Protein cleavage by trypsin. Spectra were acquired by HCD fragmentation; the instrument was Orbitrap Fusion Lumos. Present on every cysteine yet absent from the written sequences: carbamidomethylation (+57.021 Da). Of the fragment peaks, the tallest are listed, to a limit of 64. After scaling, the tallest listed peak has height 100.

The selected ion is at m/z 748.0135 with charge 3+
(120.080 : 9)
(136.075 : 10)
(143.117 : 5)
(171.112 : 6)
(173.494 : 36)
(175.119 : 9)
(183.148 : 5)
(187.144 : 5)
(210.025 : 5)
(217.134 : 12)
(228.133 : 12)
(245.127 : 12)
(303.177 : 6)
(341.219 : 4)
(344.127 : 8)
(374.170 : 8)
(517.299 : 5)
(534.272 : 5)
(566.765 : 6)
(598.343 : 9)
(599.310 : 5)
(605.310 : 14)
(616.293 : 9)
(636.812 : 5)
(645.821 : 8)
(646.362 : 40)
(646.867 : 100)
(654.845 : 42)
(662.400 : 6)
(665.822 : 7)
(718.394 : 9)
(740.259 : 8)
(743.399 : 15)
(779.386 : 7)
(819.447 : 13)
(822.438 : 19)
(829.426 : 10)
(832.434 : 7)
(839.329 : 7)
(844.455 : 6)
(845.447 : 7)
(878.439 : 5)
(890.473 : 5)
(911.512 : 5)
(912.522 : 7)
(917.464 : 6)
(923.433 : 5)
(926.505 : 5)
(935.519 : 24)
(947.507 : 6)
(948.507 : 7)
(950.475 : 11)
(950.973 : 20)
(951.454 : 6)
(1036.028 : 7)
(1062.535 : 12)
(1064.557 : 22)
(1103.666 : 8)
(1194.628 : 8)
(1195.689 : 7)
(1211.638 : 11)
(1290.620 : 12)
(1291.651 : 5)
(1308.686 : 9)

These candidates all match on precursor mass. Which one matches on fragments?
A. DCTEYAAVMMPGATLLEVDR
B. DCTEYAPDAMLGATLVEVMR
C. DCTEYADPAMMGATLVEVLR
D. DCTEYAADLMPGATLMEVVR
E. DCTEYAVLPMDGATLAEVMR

E
Matched b and y ion counts: 2 for A, 3 for B, 2 for C, 2 for D and 12 for E.

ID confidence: near certain
Annotation: immonium Y (136.075), y1 (175.119), y4 (534.272), y5 (605.310), y12-18^2 (636.812), y12^2 (645.821), y6 (718.394), b6 (740.259), y7 (819.447), b7 (839.329), y8 (890.473), y9 (947.507), y9 M+1 (948.507), y10 (1062.535), y12 (1290.620)